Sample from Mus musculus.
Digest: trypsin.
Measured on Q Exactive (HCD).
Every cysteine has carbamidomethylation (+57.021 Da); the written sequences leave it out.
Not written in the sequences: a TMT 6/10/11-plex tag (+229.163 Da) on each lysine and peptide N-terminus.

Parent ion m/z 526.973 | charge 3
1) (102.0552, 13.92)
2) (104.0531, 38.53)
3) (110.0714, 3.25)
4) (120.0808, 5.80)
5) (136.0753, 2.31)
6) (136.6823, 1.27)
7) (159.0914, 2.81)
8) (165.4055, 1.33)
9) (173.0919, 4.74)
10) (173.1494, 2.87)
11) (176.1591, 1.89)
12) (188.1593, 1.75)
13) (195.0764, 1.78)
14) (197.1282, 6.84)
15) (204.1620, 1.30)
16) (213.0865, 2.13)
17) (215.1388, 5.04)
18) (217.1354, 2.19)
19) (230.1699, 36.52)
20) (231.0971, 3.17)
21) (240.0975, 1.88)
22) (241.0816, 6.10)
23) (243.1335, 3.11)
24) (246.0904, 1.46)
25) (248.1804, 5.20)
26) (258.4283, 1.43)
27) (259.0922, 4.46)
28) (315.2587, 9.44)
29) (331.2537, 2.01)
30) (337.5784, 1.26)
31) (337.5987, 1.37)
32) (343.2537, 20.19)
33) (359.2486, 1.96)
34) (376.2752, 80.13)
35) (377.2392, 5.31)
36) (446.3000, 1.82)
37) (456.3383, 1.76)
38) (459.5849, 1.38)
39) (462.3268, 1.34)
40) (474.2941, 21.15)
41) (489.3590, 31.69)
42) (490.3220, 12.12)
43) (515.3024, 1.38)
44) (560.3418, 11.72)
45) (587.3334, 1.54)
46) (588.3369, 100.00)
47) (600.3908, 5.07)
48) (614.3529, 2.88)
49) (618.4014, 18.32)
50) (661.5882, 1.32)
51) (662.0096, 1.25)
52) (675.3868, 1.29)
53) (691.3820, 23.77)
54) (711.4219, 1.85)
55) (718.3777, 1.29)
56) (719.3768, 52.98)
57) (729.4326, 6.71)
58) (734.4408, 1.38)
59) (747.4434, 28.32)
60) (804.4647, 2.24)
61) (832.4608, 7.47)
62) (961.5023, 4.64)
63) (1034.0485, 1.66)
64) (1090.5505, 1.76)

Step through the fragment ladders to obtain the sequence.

At charge 3+, a precursor m/z of 526.973 gives a neutral mass of 1577.897 Da.

y ions, from the C-terminus, starting at water plus a proton (19.018):
y1 376.2752: +357.2574 = K(+229.16)
y2 489.3590: +113.0838 = L/I
y3 618.4014: +129.0424 = E
y4 747.4434: +129.0420 = E
Between the last y ion and the whole peptide (MH+): 831.46 = an open gap

b ladder, read from the N-terminal end, beginning with a proton (1.007):
b1 343.2537: +342.2464 = L/I with the terminal +229.16
b2 474.2941: +131.0404 = M
b3 588.3369: +114.0428 = N
b4 719.3768: +131.0399 = M
b5 832.4608: +113.0840 = L/I
b6 961.5023: +129.0415 = E
b7 1090.5505: +129.0482 = E
Delta (MH+ - H2O - last b): 470.34 = a gap consistent with K(+229.16) + L/I

With a calculated mass of 1577.893 Da, IMNMIEEIK is the matched peptide. The masses do not tell L from I, so that choice is not read from the ladders.

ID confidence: almost certain, 99%
Fragment matches: 102.0552 E immonium | 104.0531 M immonium | 215.1388 internal IE-CO | 230.1699 cleaved tag | 231.0971 internal EE-CO | 241.0816 internal EE-H2O | 243.1335 internal IE | 246.0904 internal MN | 259.0922 internal EE | 315.2587 a1 | 343.2537 b1 | 359.2486 y1-NH3 | 376.2752 y1 | 446.3000 a2 | 474.2941 b2 | 489.3590 y2 | 560.3418 a3 | 588.3369 b3 | 600.3908 y3-H2O | 618.4014 y3 | 691.3820 a4 | 719.3768 b4 | 729.4326 y4-H2O | 747.4434 y4 | 804.4647 a5 | 832.4608 b5 | 961.5023 b6 | 1090.5505 b7